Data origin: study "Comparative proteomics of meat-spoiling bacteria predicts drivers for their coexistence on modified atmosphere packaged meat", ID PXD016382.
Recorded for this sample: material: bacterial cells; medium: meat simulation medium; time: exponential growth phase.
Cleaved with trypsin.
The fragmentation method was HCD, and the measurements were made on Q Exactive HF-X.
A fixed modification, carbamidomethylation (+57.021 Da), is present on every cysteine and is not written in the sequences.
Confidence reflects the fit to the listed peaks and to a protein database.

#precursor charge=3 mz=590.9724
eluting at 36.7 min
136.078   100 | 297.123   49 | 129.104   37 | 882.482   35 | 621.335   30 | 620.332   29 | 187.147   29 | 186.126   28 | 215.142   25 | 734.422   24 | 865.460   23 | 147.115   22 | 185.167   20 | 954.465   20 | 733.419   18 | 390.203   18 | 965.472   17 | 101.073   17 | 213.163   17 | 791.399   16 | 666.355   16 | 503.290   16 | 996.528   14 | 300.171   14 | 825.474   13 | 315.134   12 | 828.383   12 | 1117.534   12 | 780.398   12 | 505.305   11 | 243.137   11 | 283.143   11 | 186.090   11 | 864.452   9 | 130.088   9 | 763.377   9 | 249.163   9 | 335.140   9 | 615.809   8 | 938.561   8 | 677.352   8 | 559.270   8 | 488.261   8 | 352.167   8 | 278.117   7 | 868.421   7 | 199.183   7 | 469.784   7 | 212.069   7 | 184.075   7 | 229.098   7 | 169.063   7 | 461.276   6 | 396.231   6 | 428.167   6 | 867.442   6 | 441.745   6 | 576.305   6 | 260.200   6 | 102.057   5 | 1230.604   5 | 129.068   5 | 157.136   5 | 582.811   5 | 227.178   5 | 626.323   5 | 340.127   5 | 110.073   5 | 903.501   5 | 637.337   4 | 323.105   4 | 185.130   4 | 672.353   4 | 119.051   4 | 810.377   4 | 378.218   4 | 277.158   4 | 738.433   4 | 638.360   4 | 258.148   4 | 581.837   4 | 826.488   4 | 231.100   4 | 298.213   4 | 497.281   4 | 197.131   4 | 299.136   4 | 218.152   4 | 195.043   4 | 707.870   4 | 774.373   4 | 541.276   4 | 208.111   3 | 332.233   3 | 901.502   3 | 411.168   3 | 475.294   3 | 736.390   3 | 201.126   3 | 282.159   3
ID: NNQAILYYNTDEGKK
Probability: 90%
Share of listed intensity explained: 30%
Backbone bonds with an ion: 12 of 14
From protein: Thioredoxin family protein (RAK27_11140, A0AAW9JR77)
Taxon: Carnobacterium maltaromaticum
Residues the ladder does not order: G13-K14
Peaks accounted for:
- 147.115: y_1
- 332.233: y_3
- 461.276: y_4
- 576.305: y_5
- 677.352: y_6
- 791.399: y_7
- 954.465: y_8
- 1117.534: y_9
- 559.270: y_9 2+
- 1230.604: y_10
- 615.809: y_10 2+
- 672.353: y_11 2+
- 707.870: y_12 2+
- 229.098: b_2
- 541.276: b_5
- 129.104: y_1-H2O
- 130.088: y_1-NH3
- 774.373: y_7-NH3
- 763.377: y_13-NH3 2+
- 212.069: b_2-NH3
- 340.127: b_3-NH3
- 411.168: b_4-NH3
- 637.337: b_6-NH3
- 101.073: imm Q
- 102.057: imm E
- 136.078: imm Y
Likely interfering peptide: GKNPFYSAVAK, charge 2, m/z 591.33; its peaks: b_2 186.126, y_2 218.152, b_3 300.171, y_5 475.294, y_6 638.360, y_8 882.482, y_9 996.528